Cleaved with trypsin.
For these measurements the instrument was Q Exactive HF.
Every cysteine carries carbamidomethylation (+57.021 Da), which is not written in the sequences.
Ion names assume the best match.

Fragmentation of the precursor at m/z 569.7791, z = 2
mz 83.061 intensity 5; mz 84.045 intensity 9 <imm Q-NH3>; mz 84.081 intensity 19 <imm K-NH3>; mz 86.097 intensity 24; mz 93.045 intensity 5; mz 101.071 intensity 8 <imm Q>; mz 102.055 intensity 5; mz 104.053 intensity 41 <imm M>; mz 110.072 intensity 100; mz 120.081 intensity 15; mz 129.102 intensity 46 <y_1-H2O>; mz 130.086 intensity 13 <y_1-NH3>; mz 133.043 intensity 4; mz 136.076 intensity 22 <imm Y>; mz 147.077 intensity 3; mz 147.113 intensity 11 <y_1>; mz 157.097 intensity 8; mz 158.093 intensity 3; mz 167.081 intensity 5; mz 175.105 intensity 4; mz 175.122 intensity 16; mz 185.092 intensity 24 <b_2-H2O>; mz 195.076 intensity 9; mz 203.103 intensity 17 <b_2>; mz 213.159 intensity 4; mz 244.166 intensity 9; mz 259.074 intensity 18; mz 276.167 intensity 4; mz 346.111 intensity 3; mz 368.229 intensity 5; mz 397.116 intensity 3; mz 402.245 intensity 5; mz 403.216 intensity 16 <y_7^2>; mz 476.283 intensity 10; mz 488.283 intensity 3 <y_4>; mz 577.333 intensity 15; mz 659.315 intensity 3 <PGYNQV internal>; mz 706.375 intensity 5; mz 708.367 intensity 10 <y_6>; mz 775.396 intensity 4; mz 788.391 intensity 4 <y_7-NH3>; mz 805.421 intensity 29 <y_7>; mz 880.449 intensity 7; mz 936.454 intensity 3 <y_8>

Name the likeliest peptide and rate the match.
TTMPGYNQVK
Assignment confidence: highly likely, 90%
Alternative assignments: none close